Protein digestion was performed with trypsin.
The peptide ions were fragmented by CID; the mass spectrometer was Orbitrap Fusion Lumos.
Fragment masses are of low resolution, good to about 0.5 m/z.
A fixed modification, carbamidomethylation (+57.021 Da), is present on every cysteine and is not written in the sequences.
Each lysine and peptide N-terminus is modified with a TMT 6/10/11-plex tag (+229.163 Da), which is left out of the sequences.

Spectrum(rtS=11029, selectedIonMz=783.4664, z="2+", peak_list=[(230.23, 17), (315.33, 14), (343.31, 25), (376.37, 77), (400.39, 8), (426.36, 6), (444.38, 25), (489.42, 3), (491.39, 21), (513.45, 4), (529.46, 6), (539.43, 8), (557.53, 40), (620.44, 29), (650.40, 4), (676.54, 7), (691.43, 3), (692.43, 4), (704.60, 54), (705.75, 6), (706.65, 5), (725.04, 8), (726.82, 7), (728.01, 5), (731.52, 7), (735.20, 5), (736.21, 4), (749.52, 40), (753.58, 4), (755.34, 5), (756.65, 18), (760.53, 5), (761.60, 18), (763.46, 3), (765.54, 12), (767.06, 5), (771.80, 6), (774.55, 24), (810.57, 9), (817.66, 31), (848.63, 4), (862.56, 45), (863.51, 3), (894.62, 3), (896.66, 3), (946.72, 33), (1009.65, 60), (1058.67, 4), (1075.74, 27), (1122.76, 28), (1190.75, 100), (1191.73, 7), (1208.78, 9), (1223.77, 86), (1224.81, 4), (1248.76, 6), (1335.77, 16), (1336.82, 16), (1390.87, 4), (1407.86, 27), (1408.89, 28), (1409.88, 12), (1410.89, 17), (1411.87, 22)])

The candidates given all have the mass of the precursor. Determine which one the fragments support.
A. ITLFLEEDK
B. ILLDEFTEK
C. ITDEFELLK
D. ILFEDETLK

A

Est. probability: 0.99
Ions assigned:
1190.75: b8
1223.77: y8
376.37: y1
1009.65: y6
704.60: b4
862.56: y5
557.53: b3
749.52: y4
946.72: b6
817.66: b5
620.44: y3
1122.76: y7
1075.74: b7
444.38: b2
343.31: b1
774.55: parent-H2O++
491.39: y2
315.33: a1
539.43: b3-H2O
676.54: a4
1191.73: b8 isotope
731.52: y4-H2O
529.46: a3
705.75: b4 isotope
426.36: b2-H2O
1224.81: y8 isotope
1058.67: b7-NH3
863.51: y5 isotope